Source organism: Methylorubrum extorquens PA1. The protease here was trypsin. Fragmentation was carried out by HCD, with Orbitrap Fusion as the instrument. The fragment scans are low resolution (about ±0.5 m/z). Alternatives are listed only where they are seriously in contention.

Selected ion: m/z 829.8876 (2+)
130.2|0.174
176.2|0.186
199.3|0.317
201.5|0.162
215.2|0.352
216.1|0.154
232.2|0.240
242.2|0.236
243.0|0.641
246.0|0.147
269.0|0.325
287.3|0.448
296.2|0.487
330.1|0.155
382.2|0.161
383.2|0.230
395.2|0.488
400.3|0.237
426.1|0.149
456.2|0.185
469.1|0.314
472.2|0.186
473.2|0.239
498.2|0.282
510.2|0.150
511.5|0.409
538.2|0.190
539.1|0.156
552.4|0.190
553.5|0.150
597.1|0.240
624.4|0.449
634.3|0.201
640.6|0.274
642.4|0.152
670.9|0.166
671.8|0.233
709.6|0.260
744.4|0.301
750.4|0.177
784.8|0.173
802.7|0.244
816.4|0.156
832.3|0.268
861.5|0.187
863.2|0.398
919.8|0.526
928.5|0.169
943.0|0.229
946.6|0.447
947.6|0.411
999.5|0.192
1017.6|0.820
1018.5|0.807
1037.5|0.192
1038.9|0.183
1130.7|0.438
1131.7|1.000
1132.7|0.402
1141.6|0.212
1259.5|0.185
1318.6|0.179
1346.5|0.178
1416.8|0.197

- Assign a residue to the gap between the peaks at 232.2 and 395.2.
  For a gap of 163.0, the match is tyrosine (Y), with residue mass 163.1.

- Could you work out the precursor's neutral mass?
  First m/z − 1.00728, then × 2: 1657.761 Da.

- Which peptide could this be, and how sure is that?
  ELASQIADSFSDYGR (0.99)

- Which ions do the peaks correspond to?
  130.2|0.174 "?"
176.2|0.186 "?"
199.3|0.317 "?"
201.5|0.162 "?"
215.2|0.352 "a2"
216.1|0.154 "?"
232.2|0.240 "y2"
242.2|0.236 "?"
243.0|0.641 "b2"
246.0|0.147 "?"
269.0|0.325 "?"
287.3|0.448 "?"
296.2|0.487 "b3-18"
330.1|0.155 "?"
382.2|0.161 "?"
383.2|0.230 "b4-18"
395.2|0.488 "y3"
400.3|0.237 "?"
426.1|0.149 "?"
456.2|0.185 "?"
469.1|0.314 "?"
472.2|0.186 "?"
473.2|0.239 "?"
498.2|0.282 "?"
510.2|0.150 "y4"
511.5|0.409 "b5-18"
538.2|0.190 "?"
539.1|0.156 "?"
552.4|0.190 "?"
553.5|0.150 "?"
597.1|0.240 "?"
624.4|0.449 "b6-18"
634.3|0.201 "?"
640.6|0.274 "?"
642.4|0.152 "b6"
670.9|0.166 "?"
671.8|0.233 "?"
709.6|0.260 "?"
744.4|0.301 "y6"
750.4|0.177 "?"
784.8|0.173 "?"
802.7|0.244 "?"
816.4|0.156 "?"
832.3|0.268 "?"
861.5|0.187 "?"
863.2|0.398 "?"
919.8|0.526 "?"
928.5|0.169 "y8-18"
943.0|0.229 "?"
946.6|0.447 "y8"
947.6|0.411 "?"
999.5|0.192 "y9-18"
1017.6|0.820 "y9"
1018.5|0.807 "?"
1037.5|0.192 "?"
1038.9|0.183 "?"
1130.7|0.438 "y10"
1131.7|1.000 "?"
1132.7|0.402 "?"
1141.6|0.212 "?"
1259.5|0.185 "?"
1318.6|0.179 "?"
1346.5|0.178 "?"
1416.8|0.197 "y13"

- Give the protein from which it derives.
  DEAD-box ATP-dependent RNA helicase RhpA (Mchl_2794, B7KPP7), residues 86 to 100.